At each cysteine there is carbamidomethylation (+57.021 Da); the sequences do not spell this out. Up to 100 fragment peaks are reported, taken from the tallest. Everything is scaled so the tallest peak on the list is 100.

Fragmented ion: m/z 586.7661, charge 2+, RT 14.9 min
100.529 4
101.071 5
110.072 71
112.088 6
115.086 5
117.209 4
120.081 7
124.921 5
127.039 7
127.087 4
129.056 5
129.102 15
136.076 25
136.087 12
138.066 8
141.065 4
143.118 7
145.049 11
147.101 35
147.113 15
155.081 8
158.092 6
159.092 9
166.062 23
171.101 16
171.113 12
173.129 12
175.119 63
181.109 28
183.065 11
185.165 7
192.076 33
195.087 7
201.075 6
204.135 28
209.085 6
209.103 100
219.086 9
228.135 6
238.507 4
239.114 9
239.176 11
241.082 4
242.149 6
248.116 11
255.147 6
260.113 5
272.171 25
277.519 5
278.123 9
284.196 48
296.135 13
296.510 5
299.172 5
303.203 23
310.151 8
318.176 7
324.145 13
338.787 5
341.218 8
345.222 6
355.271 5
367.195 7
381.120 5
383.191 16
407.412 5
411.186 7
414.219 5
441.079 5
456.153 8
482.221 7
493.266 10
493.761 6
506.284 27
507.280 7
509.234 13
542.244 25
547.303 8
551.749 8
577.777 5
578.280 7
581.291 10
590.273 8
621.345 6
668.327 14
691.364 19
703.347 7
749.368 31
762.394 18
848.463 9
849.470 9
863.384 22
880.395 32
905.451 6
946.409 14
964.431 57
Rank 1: AHTCLNWDR
P(correct): 98%
Other contenders: none in contention
Calculated monoisotopic mass: 1171.5193 Da
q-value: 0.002
Organism: Chlamydomonas reinhardtii
Precursor neutral mass: 1171.518 Da
Residues whose order the peaks leave open: A1-H2, N6-D8
Matched peaks:
mz,ion
110.072,H immonium
112.088,R-NH3 immonium
158.092,y1-NH3
159.092,W immonium
175.119,y1
181.109,a2
209.103,b2
310.151,b3
542.244,y8-H2O++
590.273,y4
703.347,y5
863.384,y6
964.431,y7

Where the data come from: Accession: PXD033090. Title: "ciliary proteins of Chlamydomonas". Derived from Chlamydomonas reinhardtii. The proteins underwent trypsin digestion. Fragmentation by HCD; spectra measured on Q Exactive HF.